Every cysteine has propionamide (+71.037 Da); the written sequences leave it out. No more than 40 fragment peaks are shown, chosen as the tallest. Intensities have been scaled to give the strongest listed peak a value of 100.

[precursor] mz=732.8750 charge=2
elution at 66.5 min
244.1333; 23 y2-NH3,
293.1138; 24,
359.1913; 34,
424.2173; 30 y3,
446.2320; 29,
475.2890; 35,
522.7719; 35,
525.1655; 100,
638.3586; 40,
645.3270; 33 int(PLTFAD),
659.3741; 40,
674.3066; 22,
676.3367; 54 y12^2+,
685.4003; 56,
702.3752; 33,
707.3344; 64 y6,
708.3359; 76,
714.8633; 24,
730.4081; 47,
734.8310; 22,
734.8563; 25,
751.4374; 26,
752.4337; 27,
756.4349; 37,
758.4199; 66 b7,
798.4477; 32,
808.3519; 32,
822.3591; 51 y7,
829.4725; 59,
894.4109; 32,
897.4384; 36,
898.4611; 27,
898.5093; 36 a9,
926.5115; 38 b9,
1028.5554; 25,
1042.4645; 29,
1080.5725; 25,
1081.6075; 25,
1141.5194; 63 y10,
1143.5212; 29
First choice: LPLTFADPADYNK [very strong, 99%]
Elemental formula: C68H101N15O21; Calculated mass: 1463.7296 Da; Error: +4.0 ppm; Intensity explained: 30%; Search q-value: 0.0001; Protein's organism: Homo sapiens; Termini: one end was not made by the enzyme; Order not fixed by the main ion series: P2-L3, T4-A6, P8-A9, Y11-K13

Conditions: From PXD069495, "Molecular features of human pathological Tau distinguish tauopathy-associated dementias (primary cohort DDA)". Source species: Homo sapiens. Conditions of this sample: material: cerebral cortex; clinical group: Alzheimer disease; extract: sarkosyl-insoluble fraction. Proteins were subjected to digestion with trypsin. Instrument | timsTOF Pro.